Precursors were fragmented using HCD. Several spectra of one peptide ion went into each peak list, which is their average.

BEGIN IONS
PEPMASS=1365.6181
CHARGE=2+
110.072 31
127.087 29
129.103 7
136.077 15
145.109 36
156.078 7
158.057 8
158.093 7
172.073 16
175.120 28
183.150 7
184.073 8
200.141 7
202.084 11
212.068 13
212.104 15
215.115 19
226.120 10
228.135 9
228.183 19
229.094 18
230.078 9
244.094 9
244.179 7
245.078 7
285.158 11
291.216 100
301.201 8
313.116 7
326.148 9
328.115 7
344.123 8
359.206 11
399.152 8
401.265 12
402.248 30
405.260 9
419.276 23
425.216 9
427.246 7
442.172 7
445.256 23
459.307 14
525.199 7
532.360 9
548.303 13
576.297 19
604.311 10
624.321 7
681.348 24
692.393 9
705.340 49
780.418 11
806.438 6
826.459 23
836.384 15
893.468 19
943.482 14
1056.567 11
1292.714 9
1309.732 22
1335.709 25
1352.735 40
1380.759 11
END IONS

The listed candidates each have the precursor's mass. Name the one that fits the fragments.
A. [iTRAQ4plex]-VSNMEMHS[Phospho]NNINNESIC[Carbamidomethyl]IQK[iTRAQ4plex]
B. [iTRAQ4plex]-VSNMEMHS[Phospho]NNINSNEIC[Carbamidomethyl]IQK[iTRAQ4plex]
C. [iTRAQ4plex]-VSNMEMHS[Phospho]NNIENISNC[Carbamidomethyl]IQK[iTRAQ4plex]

C; [iTRAQ4plex]-VSNMEMHS[Phospho]NNIENISNC[Carbamidomethyl]IQK[iTRAQ4plex]. b and y ion matches: 9 for A, 9 for B and 11 for C.

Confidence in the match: probable
Fragment ions: 110.07 Imm-H, 145.11 cleaved tag, 244.18 b1, 291.22 y1, 401.27 y2-H2O, 402.25 y2-NH3, 419.28 y2, 427.25 b3-H2O, 445.26 b3, 532.36 y3, 548.30 a4, 576.30 b4, 692.39 y4, 705.34 b5, 806.44 y5, 836.38 b6, 893.47 y6